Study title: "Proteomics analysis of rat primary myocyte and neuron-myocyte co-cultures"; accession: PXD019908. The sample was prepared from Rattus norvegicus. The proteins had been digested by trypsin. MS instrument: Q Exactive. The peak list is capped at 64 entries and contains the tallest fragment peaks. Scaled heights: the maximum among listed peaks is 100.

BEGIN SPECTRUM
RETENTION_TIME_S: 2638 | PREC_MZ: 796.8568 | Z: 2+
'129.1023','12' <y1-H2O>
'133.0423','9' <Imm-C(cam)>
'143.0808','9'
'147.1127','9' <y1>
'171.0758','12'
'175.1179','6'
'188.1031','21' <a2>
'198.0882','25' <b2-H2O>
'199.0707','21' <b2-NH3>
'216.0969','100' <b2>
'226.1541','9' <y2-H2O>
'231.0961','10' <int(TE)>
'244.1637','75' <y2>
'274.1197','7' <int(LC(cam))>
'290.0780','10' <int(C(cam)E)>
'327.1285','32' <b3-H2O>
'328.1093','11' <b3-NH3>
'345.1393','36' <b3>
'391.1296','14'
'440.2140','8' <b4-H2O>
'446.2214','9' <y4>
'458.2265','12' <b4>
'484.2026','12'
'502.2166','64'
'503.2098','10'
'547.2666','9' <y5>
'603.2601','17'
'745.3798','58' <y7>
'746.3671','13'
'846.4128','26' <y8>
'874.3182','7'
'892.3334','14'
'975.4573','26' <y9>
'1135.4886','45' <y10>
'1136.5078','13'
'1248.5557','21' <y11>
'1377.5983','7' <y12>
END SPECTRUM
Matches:
* NTELC(cam)ETPTTSDPK, probability 99%
PTMs: carbamidomethylation on C5
Formula: C64H105N17O28S
Calculated mass: 1591.7036 Da
Precursor mass error: -2.8 ppm
Bond coverage: 10 of 13
Source protein: UBX domain-containing protein 4 (Ubxn4, Q5HZY0)
Taxon: Rattus norvegicus
Observed mass: 1591.699 Da